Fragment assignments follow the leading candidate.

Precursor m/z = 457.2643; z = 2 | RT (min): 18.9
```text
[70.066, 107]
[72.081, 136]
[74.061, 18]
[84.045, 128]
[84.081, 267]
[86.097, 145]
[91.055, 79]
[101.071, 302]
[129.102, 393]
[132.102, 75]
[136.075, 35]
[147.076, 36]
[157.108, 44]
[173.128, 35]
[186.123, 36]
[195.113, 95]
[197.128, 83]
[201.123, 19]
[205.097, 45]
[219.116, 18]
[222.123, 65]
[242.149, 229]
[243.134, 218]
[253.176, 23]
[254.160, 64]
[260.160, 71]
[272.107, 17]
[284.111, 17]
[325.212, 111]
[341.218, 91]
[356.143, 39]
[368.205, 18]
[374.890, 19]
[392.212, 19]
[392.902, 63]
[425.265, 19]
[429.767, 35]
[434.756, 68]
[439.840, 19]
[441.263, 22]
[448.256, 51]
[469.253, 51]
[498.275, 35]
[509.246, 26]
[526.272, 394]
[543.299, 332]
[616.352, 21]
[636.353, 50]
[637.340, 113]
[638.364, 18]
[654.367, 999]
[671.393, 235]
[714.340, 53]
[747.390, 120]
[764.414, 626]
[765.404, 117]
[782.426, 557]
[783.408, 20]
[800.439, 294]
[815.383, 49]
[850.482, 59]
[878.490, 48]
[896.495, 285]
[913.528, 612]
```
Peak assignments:
m/z 132.102: y1+
m/z 260.160: y2+
m/z 254.160: b2+
m/z 368.205: b3+
m/z 469.253: b4+
m/z 526.272: b5+
m/z 654.367: b6+
m/z 782.426: b7+
m/z 242.149: y2-H2O+
m/z 243.134: y2-NH3+
m/z 509.246: b5-NH3+
m/z 636.353: b6-H2O+
m/z 637.340: b6-NH3+
m/z 764.414: b7-H2O+
m/z 765.404: b7-NH3+
m/z 498.275: a5+
m/z 448.256: p-H2O++
m/z 186.123: int GK
m/z 70.066: immonium P
m/z 74.061: immonium T
m/z 84.045: immonium Q-NH3
m/z 84.081: immonium K-NH3
m/z 86.097: immonium L/I
m/z 101.071: immonium Q
Peptide candidates:
1) RPNTGKQL (prob. 0.99)
Molecular formula: C38H68N14O12
Precursor mass error: -0.1 ppm
Explained intensity: 55%
Cleavages seen: 6 of 7
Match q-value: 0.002
Source protein: Protein strawberry notch homolog 1 (SBNO1, A3KN83)
Protein's organism: Homo sapiens
Observed mass: 912.514 Da

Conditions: organism=Homo sapiens. Digestion enzyme: none used. The instrument was orbitrap.